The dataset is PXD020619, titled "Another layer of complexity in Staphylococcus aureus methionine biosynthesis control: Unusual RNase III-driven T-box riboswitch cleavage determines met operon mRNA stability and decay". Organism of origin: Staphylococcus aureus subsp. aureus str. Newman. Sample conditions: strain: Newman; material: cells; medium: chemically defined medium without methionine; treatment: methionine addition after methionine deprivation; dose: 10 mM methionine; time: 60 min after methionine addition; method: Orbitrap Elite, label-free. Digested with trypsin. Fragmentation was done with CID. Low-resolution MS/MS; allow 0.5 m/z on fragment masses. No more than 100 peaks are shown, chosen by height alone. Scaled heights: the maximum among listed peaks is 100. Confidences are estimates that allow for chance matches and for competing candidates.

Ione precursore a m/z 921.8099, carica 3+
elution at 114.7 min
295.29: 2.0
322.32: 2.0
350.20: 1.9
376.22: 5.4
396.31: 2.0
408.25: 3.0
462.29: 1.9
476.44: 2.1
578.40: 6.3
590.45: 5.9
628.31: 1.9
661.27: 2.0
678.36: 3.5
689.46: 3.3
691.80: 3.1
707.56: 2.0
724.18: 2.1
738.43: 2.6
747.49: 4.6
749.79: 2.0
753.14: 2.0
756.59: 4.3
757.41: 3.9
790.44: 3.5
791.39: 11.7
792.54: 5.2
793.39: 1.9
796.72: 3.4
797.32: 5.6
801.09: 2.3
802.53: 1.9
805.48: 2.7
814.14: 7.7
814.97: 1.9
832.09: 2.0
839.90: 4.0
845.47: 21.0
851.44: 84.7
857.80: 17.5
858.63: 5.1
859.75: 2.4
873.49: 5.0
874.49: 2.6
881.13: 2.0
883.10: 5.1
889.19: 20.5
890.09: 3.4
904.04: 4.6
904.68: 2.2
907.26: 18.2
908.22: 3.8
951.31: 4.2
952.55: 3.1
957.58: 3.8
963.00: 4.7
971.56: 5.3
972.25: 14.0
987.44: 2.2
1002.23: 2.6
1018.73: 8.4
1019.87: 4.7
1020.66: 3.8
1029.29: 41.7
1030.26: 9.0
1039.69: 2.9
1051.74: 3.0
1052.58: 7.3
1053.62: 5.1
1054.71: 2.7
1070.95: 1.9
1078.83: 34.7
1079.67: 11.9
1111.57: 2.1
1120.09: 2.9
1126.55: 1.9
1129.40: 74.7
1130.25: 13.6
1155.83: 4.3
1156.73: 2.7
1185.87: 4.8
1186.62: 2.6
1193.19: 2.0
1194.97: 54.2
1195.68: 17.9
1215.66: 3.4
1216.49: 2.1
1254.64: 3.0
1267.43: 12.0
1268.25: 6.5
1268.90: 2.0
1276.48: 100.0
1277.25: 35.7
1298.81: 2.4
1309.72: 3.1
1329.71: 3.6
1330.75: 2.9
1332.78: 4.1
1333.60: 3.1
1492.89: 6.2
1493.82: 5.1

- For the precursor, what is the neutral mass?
  Subtract 1.00728 from the m/z and multiply the result by 3: 2762.408 Da.

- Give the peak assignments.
  678.36 -> y6, 791.39 -> y7, 904.68 -> y8, 1018.73 -> y9, 1254.64 -> y11, 756.59 -> y13^2+, 814.14 -> y14^2+, 857.80 -> y15^2+, 907.26 -> y16^2+, 971.56 -> y17^2+, 1029.29 -> y18^2+, 1078.83 -> y19^2+, 1129.40 -> y20^2+, 1194.97 -> y21^2+, 1276.48 -> y22^2+, 851.44 -> y22^3+, 1332.78 -> y23^2+, 889.19 -> y23^3+, 376.22 -> b3, 951.31 -> b8, 689.46 -> b6-18, 845.47 -> y22-18^3+ or y22-17^3+, 1267.43 -> y22-18^2+ or y22-17^2+, 792.54 -> y7 M+1, 1019.87 -> y9 M+1

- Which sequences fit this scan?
  VLYMTVDEVSDEKVHNIITTLSEK
Conf.: 0.99

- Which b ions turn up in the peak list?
  b3 and b8.

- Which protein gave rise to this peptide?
  Phosphoribosylformylglycinamidine synthase subunit PurS (purS, A0A8G2HZG4), residues 42 to 65.